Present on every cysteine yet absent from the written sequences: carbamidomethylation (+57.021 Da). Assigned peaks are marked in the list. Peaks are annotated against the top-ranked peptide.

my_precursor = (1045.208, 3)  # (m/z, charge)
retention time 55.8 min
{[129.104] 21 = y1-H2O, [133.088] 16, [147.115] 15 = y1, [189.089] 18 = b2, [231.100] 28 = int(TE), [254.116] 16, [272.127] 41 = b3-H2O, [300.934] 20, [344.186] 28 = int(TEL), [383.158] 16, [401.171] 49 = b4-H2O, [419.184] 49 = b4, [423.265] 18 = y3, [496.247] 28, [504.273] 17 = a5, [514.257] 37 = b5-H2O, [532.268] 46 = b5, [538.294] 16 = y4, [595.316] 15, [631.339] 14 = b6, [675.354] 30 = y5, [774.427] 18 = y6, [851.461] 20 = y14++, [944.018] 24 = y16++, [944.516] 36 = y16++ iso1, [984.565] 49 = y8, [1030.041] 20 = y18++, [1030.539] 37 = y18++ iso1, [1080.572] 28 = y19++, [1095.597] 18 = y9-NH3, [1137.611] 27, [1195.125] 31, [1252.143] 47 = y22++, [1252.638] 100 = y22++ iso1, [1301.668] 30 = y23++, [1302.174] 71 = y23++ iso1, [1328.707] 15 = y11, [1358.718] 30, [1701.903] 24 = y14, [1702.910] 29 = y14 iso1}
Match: STTELVDDLTGN[+0.9840]GKPLYTDQPIVHDYLK - 95%
Calculated mass: 3132.5503 Da
Matched intensity: 83%
Bonds covered: 15 of 27
Protein match: Alpha,alpha-phosphotrehalase (treC, A0AAW9K4P6)
Location: 205-232
Observed mass: 3132.602 Da
Order taken from the database: S1-T2, T3-E4, D7-L9, G11-N12, G13-K14, P15-Y17, T18-Q20, P21-I22, Y26-L27

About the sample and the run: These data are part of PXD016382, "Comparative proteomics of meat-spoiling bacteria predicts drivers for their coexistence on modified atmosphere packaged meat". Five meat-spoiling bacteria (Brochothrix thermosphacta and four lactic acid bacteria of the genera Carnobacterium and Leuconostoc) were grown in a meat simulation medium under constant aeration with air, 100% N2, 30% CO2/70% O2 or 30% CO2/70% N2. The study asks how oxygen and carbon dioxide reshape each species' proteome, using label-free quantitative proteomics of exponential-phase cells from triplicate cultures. Experimental condition: material: bacterial cells; medium: meat simulation medium; time: exponential growth phase. Enzyme: trypsin. Acquisition: HCD on Q Exactive HF-X.